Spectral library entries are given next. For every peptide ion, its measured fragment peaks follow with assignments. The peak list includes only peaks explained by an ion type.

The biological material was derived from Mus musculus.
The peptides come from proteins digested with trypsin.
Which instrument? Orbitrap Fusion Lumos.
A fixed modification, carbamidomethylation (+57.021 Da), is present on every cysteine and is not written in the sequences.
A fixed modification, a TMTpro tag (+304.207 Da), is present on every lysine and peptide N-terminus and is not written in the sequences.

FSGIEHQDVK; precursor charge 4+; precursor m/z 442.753
101.07	2	imm(Q)
102.06	2	imm(E)
110.07	35	imm(H)
120.08	100	imm(F)
239.12	2	EH-CO internal
249.10	6	EH-H2O internal
266.13	2	HQ internal
267.11	7	EH internal
305.22	7	cleaved tag
381.15	3	HQD internal
451.32	31	y1
465.77	2	y5++
510.20	3	EHQD internal
539.32	2	b2
550.39	5	y2
596.34	4	b3
609.81	2	b8++
665.42	7	y3
776.45	4	y4-NH3
793.49	5	y4
838.47	2	b5
Certainty: 0.99

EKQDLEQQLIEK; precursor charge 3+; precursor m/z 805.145
305.22	91	cleaved tag
434.26	39	b1
451.32	96	y1
497.82	20	b3++
555.33	100	b4++
562.36	27	y2-H2O
580.37	90	y2
676.39	29	b6++
676.89	35	b6++ 13C
693.45	59	y3
740.42	27	b7++
Certainty: 0.99

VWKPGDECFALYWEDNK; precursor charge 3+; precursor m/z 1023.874
159.09	32	imm(W)
305.22	100	cleaved tag
404.29	74	b1
451.32	95	y1
511.84	35	b3++
565.37	31	y2
646.39	52	b6++
680.39	73	y3
790.92	52	b8++
809.44	53	y4
899.98	53	b10++
995.52	69	y5
1158.57	26	y6
Certainty: 0.99